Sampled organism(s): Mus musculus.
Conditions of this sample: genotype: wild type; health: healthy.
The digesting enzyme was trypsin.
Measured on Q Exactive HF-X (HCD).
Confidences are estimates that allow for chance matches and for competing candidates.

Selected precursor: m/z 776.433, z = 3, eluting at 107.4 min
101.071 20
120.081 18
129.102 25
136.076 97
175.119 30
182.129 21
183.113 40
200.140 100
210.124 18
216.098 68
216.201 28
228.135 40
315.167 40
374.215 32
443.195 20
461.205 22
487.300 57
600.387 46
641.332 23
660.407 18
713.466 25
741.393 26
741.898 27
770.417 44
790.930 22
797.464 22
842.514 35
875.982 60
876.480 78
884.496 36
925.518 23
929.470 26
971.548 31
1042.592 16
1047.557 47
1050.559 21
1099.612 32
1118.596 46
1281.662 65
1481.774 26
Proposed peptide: SQVFSKPILDLGAEELILQAR 0.90
Calculated mass: 2326.2896 Da
Backbone bonds with an ion: 11 of 20
Protein: Armadillo repeat-containing protein 6 (Armc6, Q8BNU0)
Observed mass: 2326.277 Da
Fragment matches: b_2 = 216.098 | y_4 = 487.300 | y_5 = 600.387 | b_3 = 315.167 | y_7 = 842.514 | y_10 = 1099.612 | y_3 = 374.215 | y_8 = 971.548 | y_1 = 175.119 | y_6 = 713.466 | immonium Q = 101.071 | immonium F = 120.081 | y_9 = 1042.592
Probable second peptide in the scan: QVSYVGLVTVYAYSHSVSLVR, 3+, precursor 776.42. Ions: b_2 = 228.135 | y_6 = 660.407 | y_7 = 797.464 | y_8 = 884.496 | y_9 = 1047.557 | y_10 = 1118.596 | y_11 = 1281.662 | y_13 = 1481.774